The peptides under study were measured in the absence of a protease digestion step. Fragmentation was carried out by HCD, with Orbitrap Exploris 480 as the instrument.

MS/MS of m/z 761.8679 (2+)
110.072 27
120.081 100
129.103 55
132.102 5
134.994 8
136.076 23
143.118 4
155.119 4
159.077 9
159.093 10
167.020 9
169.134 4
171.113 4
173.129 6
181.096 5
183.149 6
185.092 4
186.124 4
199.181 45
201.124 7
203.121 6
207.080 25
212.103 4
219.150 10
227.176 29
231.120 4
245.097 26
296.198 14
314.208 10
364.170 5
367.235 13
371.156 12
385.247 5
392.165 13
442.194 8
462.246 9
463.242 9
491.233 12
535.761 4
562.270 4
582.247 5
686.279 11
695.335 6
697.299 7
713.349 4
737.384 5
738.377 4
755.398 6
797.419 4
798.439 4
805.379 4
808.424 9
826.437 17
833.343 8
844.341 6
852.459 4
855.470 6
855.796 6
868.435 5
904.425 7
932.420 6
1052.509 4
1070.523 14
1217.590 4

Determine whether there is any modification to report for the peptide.
Yes, it has oxidation on M11.

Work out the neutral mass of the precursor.
Multiplying (m/z − 1.00728) by 2 gives a neutral mass of 1521.721 Da.

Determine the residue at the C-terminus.
Residue: glycine (G).

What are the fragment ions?
F immonium 120.081, internal SA 159.077, internal IS-CO 173.129, internal PS 185.092, a(2)+ 199.181, internal IS 201.124, y(2)+ 207.080, b(2)+ 227.176, internal PM[Oxidation] 245.097, b(3)-H2O+ 296.198, b(3)+ 314.208, b(4)-H2O+ 367.235, internal PSAD 371.156, b(4)+ 385.247, internal PM[Oxidation]F 392.165, internal PSADA 442.194, internal PM[Oxidation]FV 491.233, b(8)-H2O+ 737.384, b(8)+ 755.398, a(9)+ 798.439, b(9)-H2O+ 808.424, b(9)+ 826.437, b(11)-H2O+ 1052.509, b(11)+ 1070.523, b(12)+ 1217.590

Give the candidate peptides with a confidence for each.
IISAPSADAPM[Oxidation]FVMG
Probability: 99%

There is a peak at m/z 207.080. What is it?
What appears at m/z 207.080 is y(2)+, namely the last 2 residues (MG), charge 1+.

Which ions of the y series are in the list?
y2.